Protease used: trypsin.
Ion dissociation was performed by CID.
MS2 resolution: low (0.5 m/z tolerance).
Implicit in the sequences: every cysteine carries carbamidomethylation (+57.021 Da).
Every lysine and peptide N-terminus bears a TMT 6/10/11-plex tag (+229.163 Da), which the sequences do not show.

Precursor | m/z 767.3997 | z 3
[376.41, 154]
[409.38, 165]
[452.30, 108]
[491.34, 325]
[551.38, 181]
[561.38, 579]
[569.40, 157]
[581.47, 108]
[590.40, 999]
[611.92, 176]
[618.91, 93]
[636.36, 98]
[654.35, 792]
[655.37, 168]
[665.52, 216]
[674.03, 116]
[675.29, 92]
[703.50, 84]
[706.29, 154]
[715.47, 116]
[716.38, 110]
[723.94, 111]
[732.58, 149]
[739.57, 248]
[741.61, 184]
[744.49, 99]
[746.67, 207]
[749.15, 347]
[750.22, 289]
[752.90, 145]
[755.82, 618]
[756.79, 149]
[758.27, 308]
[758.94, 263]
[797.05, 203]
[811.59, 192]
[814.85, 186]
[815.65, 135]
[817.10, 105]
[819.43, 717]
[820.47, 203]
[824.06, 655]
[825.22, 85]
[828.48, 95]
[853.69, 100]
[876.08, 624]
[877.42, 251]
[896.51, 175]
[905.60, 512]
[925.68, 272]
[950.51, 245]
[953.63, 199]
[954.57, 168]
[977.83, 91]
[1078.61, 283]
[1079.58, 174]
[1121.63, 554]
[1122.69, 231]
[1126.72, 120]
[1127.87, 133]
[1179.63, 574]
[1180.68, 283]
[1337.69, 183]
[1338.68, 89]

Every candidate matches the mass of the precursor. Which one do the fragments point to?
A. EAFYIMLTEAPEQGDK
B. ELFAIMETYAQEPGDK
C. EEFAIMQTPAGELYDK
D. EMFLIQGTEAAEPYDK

Option: C; peptide: EEFAIMQTPAGELYDK. How many b and y ions does each candidate match? 5 for A, 4 for B, 14 for C and 6 for D.

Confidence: firm
Matched peaks: y1 +K (376.41); y2 +D (491.34); y3 +Y (654.35); y5 +EL (896.51); y6 +G (953.63); y8 +PA (1121.63); y8(2+) (561.38); y9(2+) +T (611.92); y11(2+) +MQ (741.61); b5 (819.43); b6 +M (950.51); b7 +Q (1078.61); b8 +T (1179.63); b8(2+) (590.40); b13(2+) (824.06); b14(2+) +Y (905.60); y3-18 (636.36); y11-18(2+) (732.58); b8-18(2+) (581.47); b10-18(2+) (665.52); y3+i (655.37); b5+i (820.47); b7+i (1079.58); y8+i (1122.69); b8+i (1180.68)